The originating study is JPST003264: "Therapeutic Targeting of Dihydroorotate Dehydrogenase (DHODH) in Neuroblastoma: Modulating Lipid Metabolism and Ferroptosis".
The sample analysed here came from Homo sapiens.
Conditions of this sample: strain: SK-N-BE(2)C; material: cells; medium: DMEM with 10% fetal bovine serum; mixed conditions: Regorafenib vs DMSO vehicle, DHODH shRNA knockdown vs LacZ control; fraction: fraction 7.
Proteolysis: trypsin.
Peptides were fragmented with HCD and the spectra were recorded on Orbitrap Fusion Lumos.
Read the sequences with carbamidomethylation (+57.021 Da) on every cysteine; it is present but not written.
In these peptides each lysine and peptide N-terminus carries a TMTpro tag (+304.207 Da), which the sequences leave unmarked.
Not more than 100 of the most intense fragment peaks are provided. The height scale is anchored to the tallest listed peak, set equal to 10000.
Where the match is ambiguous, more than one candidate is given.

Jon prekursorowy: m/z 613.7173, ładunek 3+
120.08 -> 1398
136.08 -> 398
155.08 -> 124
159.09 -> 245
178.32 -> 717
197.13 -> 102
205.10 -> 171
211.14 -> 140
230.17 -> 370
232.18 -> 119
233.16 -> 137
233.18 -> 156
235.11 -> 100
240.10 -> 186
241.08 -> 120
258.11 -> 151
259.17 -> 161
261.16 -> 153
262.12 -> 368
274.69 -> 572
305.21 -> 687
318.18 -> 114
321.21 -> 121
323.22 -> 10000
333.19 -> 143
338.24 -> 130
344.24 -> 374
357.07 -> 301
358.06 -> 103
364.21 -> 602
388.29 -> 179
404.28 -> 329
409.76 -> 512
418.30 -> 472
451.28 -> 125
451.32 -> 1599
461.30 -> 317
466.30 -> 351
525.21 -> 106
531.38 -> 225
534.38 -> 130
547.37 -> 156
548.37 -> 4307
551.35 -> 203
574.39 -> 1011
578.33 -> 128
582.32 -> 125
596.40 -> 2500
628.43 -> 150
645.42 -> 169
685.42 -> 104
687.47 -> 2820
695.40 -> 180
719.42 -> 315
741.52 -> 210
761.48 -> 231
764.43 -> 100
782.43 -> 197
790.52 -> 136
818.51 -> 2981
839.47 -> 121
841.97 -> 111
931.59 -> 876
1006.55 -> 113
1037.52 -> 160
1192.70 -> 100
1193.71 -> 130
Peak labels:
y2	548.37
b5	818.51
b4	687.47
y1	451.32
immonium F	120.08
b3	574.39
b6	931.59
intact tag	305.21
y2^2	274.69
int. FGG	262.12
b2	461.30
y5	761.48
int. FG	205.10
int. LF	261.16
int. LF-28	233.16
a5	790.52
b9 isotope	1193.71
int. LFG	318.18
int. VP	197.13
b9	1192.70
Suggested sequence: GVLLMLFGGVPK
ID confidence: 0.99
Molecular formula: C75[13C]14H149N15[15N]4O19S
Monoisotopic mass: 1838.1349 Da
Precursor error: -2.6 ppm
Matched intensity: 45%
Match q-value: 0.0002
From protein: DNA replication licensing factor MCM6 (MCM6, Q14566)
Position in protein: 367-378